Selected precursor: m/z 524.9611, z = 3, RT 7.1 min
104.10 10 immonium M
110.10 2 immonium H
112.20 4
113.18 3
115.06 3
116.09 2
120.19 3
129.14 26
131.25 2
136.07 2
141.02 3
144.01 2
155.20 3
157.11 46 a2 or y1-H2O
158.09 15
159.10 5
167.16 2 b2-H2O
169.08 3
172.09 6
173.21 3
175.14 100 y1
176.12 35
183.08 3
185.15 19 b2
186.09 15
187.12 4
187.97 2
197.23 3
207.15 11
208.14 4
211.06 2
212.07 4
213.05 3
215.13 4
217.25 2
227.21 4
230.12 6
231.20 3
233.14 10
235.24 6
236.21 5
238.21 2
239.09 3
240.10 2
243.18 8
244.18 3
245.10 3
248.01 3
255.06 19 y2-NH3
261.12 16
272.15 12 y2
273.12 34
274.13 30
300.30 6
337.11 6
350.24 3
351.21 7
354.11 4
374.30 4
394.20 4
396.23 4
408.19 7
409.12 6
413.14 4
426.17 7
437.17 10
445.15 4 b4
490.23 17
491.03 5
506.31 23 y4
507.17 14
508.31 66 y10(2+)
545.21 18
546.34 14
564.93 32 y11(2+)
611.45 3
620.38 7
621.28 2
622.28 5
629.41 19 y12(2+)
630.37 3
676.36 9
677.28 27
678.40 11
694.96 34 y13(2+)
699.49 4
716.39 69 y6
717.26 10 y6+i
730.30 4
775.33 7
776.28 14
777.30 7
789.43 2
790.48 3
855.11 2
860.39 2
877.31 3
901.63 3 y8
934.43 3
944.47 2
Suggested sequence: ALMELGGGKPLPHPR [near certain]
Molecular formula: C70H117N21O18S | Matched intensity: 45% | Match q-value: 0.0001 | Measured neutral mass: 1571.861 Da

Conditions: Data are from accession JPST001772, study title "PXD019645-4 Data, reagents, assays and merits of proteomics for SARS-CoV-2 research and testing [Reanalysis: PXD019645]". Digested with trypsin. The spectra were recorded on Orbitrap Fusion Lumos. Fragments were measured at unit resolution, so match them within 0.5 m/z.